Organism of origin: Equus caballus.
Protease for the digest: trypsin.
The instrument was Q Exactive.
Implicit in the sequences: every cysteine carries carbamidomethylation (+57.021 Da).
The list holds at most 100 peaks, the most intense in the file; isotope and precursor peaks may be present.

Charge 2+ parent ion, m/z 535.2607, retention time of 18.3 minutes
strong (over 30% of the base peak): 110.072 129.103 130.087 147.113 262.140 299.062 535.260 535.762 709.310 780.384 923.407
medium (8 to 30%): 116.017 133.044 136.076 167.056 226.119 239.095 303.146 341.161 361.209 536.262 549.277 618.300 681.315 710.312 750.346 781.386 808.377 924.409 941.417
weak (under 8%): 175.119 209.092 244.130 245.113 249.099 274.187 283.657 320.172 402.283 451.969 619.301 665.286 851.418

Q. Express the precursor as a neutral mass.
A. Using (m/z − 1.00728) × 2, the mass is 1068.507 Da.

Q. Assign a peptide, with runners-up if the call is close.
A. YRGATCVDK (99%)

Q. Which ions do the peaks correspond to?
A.
ion	m/z
y1	147.113
y2	262.140
y3	361.209
y7	750.346
b2	320.172
b5	549.277
b6	709.310
b7	808.377
b8	923.407
y1-H2O	129.103
y1-NH3	130.087
y2-H2O	244.130
y2-NH3	245.113
b2-NH3	303.146
a6	681.315
a7	780.384
p++	535.260
immonium C(cam)	133.044
immonium Y	136.076
p++ iso1	535.762
p++ iso2	536.262
b6 iso1	710.312
a7 iso1	781.386
b8 iso1	924.409